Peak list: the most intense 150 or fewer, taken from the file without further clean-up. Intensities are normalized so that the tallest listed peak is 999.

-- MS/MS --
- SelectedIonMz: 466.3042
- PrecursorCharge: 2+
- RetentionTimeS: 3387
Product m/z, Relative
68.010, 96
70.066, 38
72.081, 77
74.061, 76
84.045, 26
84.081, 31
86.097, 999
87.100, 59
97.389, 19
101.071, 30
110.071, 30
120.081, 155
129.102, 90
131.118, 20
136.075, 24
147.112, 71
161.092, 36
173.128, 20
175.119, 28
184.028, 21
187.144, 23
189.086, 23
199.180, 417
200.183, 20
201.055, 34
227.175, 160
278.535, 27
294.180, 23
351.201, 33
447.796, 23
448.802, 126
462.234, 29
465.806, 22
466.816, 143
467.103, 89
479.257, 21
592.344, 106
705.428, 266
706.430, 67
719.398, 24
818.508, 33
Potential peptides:
#1 LLILQGFK 99%
Formula: C46H78N10O10 | Mass error: +3.9 ppm | Share of listed intensity explained: 72% | Protein: General negative regulator of transcription subunit 1 (CDC39, P25655) | Residues: 1650-1657 | Organism: Saccharomyces cerevisiae
Ions assigned:
- 84.045: Q-NH3 immonium
- 84.081: K-NH3 immonium
- 86.097: L/I immonium
- 87.100: L/I immonium M+1
- 101.071: Q immonium
- 120.081: F immonium
- 129.102: y1-H2O
- 147.112: y1
- 199.180: a2
- 200.183: a2 M+1
- 227.175: b2
- 294.180: y2
- 351.201: y3
- 462.234: y4-NH3
- 479.257: y4
- 592.344: y5
- 705.428: y6
- 706.430: y6 M+1
- 818.508: y7

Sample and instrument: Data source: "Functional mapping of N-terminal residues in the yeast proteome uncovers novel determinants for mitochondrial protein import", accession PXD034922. This sample is of Saccharomyces cerevisiae origin. Experimental condition: strain: BY4741; material: cells; genotype: ARD1-protein A tagged; treatment: bait Ard1p (NatA); extract: IgG affinity purification of translating ribosomes (sel-TRAP). Digested with trypsin. Precursors were fragmented using HCD; instrument: Q Exactive.